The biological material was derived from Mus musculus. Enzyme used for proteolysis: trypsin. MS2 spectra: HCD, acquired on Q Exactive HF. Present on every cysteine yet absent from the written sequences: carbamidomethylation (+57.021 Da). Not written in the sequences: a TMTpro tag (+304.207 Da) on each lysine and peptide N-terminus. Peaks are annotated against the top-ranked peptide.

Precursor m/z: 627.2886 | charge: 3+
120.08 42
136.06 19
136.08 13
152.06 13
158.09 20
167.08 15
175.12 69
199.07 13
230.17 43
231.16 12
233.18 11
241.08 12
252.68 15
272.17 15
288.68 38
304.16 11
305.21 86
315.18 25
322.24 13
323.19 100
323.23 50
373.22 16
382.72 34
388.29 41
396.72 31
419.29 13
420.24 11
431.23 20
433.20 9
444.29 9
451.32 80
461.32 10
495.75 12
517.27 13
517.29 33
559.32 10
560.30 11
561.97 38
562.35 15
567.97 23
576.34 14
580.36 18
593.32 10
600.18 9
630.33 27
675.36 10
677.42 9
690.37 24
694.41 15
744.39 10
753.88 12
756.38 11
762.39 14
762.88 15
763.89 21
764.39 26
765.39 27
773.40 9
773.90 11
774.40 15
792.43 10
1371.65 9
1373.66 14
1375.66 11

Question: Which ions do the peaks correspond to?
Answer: 120.08 = Imm-F, 231.16 = b1^2+, 288.68 = b2^2+, 305.21 = intact tag, 323.19 = b3-H3PO4^2+, 396.72 = b4-H3PO4^2+, 451.32 = y1, 461.32 = b1, 559.32 = b2-NH3, 562.35 = y2-H2O, 576.34 = b2, 580.36 = y2, 694.41 = y3, 792.43 = b4-H3PO4

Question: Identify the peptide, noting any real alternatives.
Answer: RDS[Phospho]FS[Phospho]ENEK (0.99)